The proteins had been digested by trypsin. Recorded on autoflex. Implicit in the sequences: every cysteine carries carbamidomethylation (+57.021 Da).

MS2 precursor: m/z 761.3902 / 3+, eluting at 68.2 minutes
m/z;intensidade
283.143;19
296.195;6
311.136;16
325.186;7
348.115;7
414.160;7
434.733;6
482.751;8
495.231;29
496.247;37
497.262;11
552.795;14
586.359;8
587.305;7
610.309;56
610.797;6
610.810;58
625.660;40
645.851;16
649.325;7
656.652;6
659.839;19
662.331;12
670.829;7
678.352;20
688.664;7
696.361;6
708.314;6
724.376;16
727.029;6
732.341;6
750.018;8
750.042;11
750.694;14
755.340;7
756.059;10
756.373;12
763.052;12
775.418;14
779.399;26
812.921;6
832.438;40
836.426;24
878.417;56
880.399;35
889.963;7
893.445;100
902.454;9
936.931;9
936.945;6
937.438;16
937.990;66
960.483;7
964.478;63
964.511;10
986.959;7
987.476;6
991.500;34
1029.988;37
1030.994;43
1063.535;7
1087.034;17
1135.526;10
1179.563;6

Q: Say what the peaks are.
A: 482.751 y10^2+ | 495.231 b4 | 496.247 b9^2+ | 552.795 b10^2+ | 610.309 b11^2+ | 610.810 b11^2+ isotope | 649.325 b6 | 659.839 b12^2+ | 678.352 y6 | 732.341 b7-18 | 779.399 y7 | 836.426 y8 | 878.417 b8 | 893.445 y9 | 936.945 b19-17^2+ | 964.478 y10 | 991.500 b9 | 1063.535 y11

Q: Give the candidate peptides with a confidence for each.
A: M[Oxidation]HPLPGTQLLDVAGGTGDIAFR
Confidence in the match: 99%
Likely co-fragmented peptide: DMTLIHGYFGSTQGLSDELAK (3+), giving 662.331 y6 | 775.418 y7 | 832.438 y8 | 1135.526 b10